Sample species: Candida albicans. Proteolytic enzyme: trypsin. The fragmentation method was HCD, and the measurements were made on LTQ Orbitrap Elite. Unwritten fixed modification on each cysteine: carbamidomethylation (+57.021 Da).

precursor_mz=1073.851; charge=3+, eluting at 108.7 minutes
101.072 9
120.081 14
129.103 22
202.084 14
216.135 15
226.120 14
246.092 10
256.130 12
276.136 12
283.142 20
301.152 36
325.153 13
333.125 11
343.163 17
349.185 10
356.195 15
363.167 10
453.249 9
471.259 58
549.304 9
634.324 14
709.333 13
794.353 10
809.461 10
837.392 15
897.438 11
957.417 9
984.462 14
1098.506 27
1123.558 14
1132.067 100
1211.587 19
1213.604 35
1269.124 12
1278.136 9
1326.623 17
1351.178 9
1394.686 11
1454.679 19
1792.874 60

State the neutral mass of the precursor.
Subtract 1.00728 from the m/z and multiply the result by 3: 3218.531 Da.

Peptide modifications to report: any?
No modification to report.

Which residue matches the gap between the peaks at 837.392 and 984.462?
The spacing of 147.070 matches phenylalanine (F), whose residue mass is 147.068.

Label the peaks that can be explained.
- imm(Q), 101.072
- imm(F), 120.081
- int(SN), 202.084
- int(SK), 216.135
- int(PQ), 226.120
- int(NM), 246.092
- int(PGT), 256.130
- int(FQ), 276.136
- b3-H2O, 283.142
- b3, 301.152
- int(SNM), 333.125
- int(DIN), 343.163
- y3, 349.185
- int(SFQ), 363.167
- int(PGTSK), 471.259
- y5, 549.304
- y6, 709.333
- b7, 794.353
- y7, 837.392
- b8, 957.417
- y8, 984.462
- y9, 1098.506
- y20-NH3 2+, 1123.558
- y20 2+, 1132.067
- y10, 1211.587
- y21 2+, 1213.604
- y22-NH3 2+, 1269.124
- y11, 1326.623
- y24 2+, 1394.686
- y12, 1454.679
- y15, 1792.874

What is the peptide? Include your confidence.
1. VSNMSFQYPGTSKPQIQDINFQCSLSSR (confident, 99%)

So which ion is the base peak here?
Ion y20 2+ is the peak at m/z 1132.067: the last 20 residues (PGTSKPQIQDINFQCSLSSR), charge 2+.

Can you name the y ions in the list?
y3, y5, y6, y7, y8, y9, y10, y11, y12, y15, y20, y21 and y24.

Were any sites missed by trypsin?
It has none.